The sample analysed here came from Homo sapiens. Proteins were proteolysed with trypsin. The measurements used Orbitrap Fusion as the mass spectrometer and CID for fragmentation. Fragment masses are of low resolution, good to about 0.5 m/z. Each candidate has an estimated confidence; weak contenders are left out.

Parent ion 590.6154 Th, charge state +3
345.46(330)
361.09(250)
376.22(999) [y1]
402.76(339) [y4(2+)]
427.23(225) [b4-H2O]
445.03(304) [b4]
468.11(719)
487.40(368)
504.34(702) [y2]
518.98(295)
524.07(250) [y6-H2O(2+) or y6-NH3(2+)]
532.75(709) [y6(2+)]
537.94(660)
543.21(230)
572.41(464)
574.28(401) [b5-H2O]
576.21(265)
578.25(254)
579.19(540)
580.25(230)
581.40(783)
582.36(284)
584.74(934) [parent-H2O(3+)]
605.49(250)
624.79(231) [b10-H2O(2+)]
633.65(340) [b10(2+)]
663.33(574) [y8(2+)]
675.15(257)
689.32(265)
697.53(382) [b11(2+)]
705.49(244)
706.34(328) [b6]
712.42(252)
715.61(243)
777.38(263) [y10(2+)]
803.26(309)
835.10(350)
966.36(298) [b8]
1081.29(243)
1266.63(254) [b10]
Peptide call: SEDLFNEMNWQK[TMT6plex], 99%
PTMs: a TMT 6/10/11-plex tag on K12; Elemental formula: C75[13C]4H117N18[15N]O25S; Precursor mass error: -2.8 ppm; Share of listed intensity explained: 48%; Bonds covered: 6 of 11; Source protein: Inositol 1,4,5-trisphosphate-gated calcium channel ITPR1 (ITPR1, Q14643); Location: 2255-2266